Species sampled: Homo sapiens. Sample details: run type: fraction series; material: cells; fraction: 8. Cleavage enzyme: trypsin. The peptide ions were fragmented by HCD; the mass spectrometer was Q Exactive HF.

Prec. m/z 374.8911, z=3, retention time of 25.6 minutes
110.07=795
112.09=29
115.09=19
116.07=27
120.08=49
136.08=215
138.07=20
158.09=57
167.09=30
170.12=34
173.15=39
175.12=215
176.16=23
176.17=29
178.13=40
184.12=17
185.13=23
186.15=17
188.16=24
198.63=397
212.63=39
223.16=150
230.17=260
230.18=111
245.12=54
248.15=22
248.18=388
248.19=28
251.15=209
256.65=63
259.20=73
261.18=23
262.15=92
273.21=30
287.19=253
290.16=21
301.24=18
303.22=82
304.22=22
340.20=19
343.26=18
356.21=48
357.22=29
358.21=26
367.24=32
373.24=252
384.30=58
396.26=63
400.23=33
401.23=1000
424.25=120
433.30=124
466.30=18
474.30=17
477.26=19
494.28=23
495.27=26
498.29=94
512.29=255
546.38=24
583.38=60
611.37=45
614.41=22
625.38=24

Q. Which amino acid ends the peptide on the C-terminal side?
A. Arginine, R.

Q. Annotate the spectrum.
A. {"175.12": "y1 +R", "262.15": "y2 +S", "512.29": "y4 +HL", "256.65": "y4^2", "625.38": "y5 +L", "287.19": "b1 +[+229.1629]-G", "401.23": "b2 +N", "498.29": "b3 +P", "611.37": "b4 +L", "158.09": "y1-NH3", "245.12": "y2-NH3", "357.22": "y3-H2O", "358.21": "y3-NH3", "494.28": "y4-H2O", "495.27": "y4-NH3", "259.20": "a1", "373.24": "a2", "583.38": "a4", "223.16": "internal LH-CO", "251.15": "internal LH", "110.07": "imm(H)", "112.09": "imm(R-NH3)", "230.17": "intact tag"}

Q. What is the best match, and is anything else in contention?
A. [+229.1629]-GNPLHLSR
Conf.: 99%